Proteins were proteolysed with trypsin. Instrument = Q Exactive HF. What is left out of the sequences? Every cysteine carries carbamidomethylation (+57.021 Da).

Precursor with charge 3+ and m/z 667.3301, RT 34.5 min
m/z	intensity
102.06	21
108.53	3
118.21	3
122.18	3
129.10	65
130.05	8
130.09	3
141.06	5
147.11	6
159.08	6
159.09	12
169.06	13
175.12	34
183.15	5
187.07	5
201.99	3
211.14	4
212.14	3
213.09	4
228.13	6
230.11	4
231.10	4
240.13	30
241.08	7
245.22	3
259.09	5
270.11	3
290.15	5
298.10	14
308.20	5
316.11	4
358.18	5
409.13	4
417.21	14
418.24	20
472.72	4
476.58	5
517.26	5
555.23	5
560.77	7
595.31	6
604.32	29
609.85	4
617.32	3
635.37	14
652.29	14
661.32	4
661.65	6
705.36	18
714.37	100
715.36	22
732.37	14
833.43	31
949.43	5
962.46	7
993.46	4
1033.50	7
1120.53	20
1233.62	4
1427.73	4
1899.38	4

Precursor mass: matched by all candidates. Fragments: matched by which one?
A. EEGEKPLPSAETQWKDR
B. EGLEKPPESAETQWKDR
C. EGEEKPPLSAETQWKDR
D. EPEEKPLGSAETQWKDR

Candidate C. Tally of matched b and y ions: 16 for A, 13 for B, 18 for C and 12 for D.

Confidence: secure, 99%
Annotation: a1 at 102.06, a2 at 159.08, imm W at 159.09, b2-H2O at 169.06, y1 at 175.12, int PL-CO at 183.15, b2 at 187.07, int PL at 211.14, int ET-H2O at 213.09, int TQ at 230.11, int ET at 231.10, int EE-H2O at 241.08, int EE at 259.09, y2 at 290.15, b3-H2O at 298.10, int PPL at 308.20, b3 at 316.11, y5-NH3^2+ at 358.18, y6^2+ at 417.21, y3 at 418.24, y7-H2O^2+ at 472.72, y8^2+ at 517.26, b5-H2O at 555.23, y9^2+ at 560.77, y4 at 604.32, y10^2+ at 617.32, b6-H2O at 652.29, parent-H2O^3+ at 661.32, parent-NH3^3+ at 661.65, y12-H2O^2+ at 705.36, y12^2+ at 714.37, y5-NH3 at 715.36, y5 at 732.37, y6 at 833.43, y7 at 962.46, y8 at 1033.50, y9 at 1120.53, y10 at 1233.62, y12 at 1427.73